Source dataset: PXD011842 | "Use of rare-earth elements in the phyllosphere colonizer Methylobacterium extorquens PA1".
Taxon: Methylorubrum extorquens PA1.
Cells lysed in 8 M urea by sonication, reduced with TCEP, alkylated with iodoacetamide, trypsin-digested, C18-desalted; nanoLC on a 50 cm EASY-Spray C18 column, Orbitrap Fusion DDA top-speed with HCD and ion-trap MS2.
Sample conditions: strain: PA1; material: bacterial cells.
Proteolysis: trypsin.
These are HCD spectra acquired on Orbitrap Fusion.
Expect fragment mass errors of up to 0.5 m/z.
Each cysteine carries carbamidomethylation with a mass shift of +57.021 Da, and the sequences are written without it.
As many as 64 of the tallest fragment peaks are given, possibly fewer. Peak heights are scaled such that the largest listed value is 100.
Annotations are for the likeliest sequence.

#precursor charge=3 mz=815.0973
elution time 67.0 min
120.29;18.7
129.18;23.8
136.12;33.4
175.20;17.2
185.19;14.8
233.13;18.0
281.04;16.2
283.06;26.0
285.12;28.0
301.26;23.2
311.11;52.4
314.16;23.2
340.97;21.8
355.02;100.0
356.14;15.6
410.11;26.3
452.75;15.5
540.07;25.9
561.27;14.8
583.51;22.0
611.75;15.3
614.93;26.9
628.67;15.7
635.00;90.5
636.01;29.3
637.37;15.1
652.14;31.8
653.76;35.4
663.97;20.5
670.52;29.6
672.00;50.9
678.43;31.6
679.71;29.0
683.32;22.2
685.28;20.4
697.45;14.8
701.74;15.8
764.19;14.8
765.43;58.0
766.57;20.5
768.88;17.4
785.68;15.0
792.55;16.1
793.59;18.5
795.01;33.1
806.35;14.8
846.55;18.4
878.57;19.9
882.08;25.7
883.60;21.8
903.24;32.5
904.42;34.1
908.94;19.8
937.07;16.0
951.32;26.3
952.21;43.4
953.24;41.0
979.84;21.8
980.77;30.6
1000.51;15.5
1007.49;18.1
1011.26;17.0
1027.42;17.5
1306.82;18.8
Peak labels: y(1) (175.20), y(6) (678.43), y(7) (765.43), y(8) (878.57), y(13)^2 (653.76), y(18)^2 (903.24), b(2) (311.11), b(13)^2 (697.45), b(17)^2 (883.60), b(9)-17 (1007.49), a(2) (283.06), immonium Y (136.12), y(7) M+1 (766.57)
Suggested sequence: FYITNSGLQNPTGATLSPVAVHR - fairly confident, 90%
Mods: none
Intensity explained: 23%
Cleavages seen: 8 of 22
Order not shown by the fragments: F1-Y2, I3-N5, S6-N10, P11-G13, A14-T15, P18-H22